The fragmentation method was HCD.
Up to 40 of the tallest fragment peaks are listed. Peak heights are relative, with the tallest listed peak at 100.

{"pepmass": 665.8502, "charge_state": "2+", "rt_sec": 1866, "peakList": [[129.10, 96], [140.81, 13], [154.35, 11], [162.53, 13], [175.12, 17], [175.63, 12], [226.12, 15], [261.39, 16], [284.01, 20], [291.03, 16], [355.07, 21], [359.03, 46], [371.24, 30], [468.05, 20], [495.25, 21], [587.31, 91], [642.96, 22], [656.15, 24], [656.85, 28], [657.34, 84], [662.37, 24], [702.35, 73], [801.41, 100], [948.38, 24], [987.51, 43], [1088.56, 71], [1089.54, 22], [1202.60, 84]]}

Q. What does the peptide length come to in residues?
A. The peptide is 12 residues long.

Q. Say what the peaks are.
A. 175.12 [y(1)], 371.24 [y(3)], 587.31 [y(5)], 702.35 [y(6)], 801.41 [y(7)], 987.51 [y(9)], 1088.56 [y(10)], 1202.60 [y(11)], 226.12 [b(2)-NH3], 656.85 [precursor-H2O^2], 657.34 [precursor-NH3^2]

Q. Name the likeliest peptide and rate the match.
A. KNTSVVDSEPVR, almost certain

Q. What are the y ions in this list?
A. y1, y3, y5, y6, y7, y9, y10 and y11.

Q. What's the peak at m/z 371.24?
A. The identity of the m/z 371.24 peak is y(3): the last 3 residues (PVR), charge 1+.

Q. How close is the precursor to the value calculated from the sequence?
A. A theoretical m/z of 665.8517 puts the error at -2.2 ppm.

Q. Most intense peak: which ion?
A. m/z 801.41 corresponds to y(7), i.e. the last 7 residues (VDSEPVR), charge 1+.